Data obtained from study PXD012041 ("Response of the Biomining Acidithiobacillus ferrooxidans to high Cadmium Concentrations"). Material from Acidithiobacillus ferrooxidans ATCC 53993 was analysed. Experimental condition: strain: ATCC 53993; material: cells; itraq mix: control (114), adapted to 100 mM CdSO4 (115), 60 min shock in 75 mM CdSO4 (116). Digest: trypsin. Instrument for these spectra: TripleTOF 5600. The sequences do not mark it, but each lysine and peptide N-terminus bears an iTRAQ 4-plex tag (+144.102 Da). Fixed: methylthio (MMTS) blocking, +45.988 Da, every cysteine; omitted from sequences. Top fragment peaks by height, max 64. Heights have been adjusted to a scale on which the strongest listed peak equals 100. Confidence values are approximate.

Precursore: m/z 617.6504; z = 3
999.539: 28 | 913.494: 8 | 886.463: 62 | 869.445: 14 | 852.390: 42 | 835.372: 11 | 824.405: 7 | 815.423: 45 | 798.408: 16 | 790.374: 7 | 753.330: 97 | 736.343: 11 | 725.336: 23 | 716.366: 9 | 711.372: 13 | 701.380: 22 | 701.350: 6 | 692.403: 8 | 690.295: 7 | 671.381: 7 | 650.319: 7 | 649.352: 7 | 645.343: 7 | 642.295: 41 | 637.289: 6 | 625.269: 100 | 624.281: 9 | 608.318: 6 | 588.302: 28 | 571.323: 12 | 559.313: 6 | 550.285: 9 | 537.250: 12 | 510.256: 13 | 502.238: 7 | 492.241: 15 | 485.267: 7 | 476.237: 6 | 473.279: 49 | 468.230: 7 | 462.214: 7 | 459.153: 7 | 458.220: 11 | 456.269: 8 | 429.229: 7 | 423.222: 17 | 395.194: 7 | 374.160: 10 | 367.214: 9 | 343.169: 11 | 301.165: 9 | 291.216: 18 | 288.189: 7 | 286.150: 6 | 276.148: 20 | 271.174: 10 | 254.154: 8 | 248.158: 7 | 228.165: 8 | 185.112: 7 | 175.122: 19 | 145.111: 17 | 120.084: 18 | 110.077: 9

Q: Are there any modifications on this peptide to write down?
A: No.

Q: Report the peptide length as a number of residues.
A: Residue count: 15.

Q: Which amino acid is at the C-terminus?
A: Arginine [R].

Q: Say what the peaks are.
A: 175.122 (y1), 473.279 (y4), 588.302 (y5), 701.380 (y6), 815.423 (y7), 886.463 (y8), 999.539 (y9), 276.148 (b1), 423.222 (b2), 510.256 (b3), 625.269 (b4), 753.330 (b5), 852.390 (b6), 271.174 (y2-NH3), 286.150 (y5-NH3++), 798.408 (y7-NH3), 869.445 (y8-NH3), 492.241 (b3-H2O), 835.372 (b6-NH3), 248.158 (a1), 725.336 (a5), 824.405 (a6)

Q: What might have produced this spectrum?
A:
1) MFSDQVIANIDNALR | very high

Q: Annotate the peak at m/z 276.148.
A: Ion b1 is the peak at m/z 276.148: the first residue (M), charge 1+.

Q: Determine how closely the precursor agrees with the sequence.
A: The computed m/z is 617.6565; the error is therefore -10.0 ppm.